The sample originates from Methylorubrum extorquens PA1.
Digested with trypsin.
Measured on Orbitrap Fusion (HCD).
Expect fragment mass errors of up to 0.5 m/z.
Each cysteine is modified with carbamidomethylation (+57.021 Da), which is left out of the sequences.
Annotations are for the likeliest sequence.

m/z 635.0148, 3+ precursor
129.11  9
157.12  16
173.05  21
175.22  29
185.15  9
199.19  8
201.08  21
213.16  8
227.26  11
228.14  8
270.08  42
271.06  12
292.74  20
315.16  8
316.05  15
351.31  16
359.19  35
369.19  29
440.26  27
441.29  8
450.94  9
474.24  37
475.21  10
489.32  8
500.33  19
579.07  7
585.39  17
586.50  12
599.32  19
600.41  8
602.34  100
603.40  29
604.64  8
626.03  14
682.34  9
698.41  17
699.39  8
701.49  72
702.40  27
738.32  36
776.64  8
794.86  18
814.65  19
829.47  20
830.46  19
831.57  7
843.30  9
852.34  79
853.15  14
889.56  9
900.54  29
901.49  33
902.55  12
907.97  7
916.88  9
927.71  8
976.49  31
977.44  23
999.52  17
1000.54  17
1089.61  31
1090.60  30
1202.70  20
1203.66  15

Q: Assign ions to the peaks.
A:
y1	175.22
y3	359.19
y4	474.24
y5	602.34
y6	701.49
y6²⁺	351.31
y8	927.71
y12²⁺	738.32
y13²⁺	794.86
y14²⁺	852.34
y15²⁺	916.88
b2	201.08
b3	316.05
b6	698.41
b8	976.49
b9	1089.61
b10	1202.70
y1-H2O	157.12
a2	173.05
y4 isotope	475.21
b6 isotope	699.39
y6 isotope	702.40
b8 isotope	977.44
b10 isotope	1203.66

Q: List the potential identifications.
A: AEDLIRYDLLVQDALR (99%)

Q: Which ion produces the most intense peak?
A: The signal at m/z 602.34 is annotated y5: the last 5 residues (QDALR), charge 1+.

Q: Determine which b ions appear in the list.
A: b2, b3, b6, b8, b9 and b10.